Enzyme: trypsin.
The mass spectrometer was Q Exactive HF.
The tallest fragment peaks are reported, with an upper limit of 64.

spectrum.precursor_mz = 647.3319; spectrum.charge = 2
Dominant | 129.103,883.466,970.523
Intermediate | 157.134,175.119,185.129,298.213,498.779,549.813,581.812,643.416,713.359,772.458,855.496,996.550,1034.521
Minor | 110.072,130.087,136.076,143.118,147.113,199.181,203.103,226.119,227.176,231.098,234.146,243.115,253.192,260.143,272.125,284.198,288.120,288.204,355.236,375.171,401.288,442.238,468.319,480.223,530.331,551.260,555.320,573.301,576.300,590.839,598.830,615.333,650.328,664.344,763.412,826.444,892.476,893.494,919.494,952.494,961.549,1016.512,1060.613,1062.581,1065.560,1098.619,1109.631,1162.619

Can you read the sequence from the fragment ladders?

Precursor m/z = 647.3319, charge = 2+, neutral mass = 1292.649 Da.

y-ion ladder, read starting at the C-terminus, from H2O plus a proton (19.018):
y1 175.119: +156.101 = R
y2 288.204: +113.085 = L/I
y3 401.288: +113.084 = L/I
y4 530.331: +129.043 = E
y5 643.416: +113.085 = L/I
y6 772.458: +129.042 = E
y7 919.494: +147.036 = M(+15.99)
y8 1034.521: +115.027 = D
y9 1162.619: +128.098 = K
Mass difference, last y ion to MH+: 131.04 = M

b-ion series, N-terminus onward, starting at 1.007 (a proton):
b2 260.143: +259.136 = a gap that could be K + M
b3 375.171: +115.028 = D

Match: MKDM(ox)ELELLR, calculated mass 1292.647 Da. Caveat: nothing in these steps tells L from I.

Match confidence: 99%
Explained peaks:
y1 175.119
b2-NH3 243.115
b2 260.143
y2 288.204
b3 375.171
y3 401.288
y4 530.331
y9-CH4SO^2 549.813
y9-NH3^2 573.301
y9^2 581.812
p-CH4SO^2 615.333
y5 643.416
y6 772.458
y7-CH4SO 855.496
y7 919.494
y8-CH4SO 970.523
y8-H2O 1016.512
y8 1034.521
y9-CH4SO 1098.619
y9 1162.619